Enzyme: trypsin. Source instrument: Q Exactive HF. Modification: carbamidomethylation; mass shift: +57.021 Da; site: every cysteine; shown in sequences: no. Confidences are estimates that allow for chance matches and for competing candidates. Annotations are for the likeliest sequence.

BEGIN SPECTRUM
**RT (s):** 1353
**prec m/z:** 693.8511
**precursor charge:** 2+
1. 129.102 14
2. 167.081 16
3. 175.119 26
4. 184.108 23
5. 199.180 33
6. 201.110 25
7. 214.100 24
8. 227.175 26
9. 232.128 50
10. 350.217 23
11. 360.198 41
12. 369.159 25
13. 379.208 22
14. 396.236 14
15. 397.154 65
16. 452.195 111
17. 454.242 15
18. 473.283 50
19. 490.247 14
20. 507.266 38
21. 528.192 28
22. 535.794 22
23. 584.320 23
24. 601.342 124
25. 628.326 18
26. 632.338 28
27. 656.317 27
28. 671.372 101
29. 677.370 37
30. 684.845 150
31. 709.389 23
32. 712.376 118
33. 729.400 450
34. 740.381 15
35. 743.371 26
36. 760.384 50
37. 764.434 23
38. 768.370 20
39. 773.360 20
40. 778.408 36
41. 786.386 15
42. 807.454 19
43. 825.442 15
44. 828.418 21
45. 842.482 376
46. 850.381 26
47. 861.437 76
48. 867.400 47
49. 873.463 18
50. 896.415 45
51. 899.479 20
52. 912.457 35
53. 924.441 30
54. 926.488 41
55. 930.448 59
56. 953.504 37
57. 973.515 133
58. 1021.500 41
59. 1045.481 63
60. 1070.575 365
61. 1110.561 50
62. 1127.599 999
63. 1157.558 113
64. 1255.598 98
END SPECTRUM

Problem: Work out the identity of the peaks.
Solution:
mz,ion
175.119,y(1)
360.198,y(3)
473.283,y(4)
601.342,y(5)
729.400,y(6)
842.482,y(7)
1070.575,y(9)
535.794,y(9) 2+
1127.599,y(10)
584.320,y(5)-NH3
712.376,y(6)-NH3
397.154,b(4)-NH3
528.192,b(5)-NH3
896.415,b(8)-H2O
684.845,precursor-H2O 2+

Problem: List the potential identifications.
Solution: QMGPMIQQIQGR
Est. probability: 0.99

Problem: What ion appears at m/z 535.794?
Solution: The ion y(9) 2+ accounts for m/z 535.794: the last 9 residues (PMIQQIQGR), charge 2+.

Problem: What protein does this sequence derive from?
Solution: Uncharacterized protein (PPAR00522_LOCUS21770, A0A7S0VLS2, Polytomella parva), residues 196 to 207.

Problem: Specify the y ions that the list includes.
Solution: y1, y3, y4, y5, y6, y7, y9 and y10.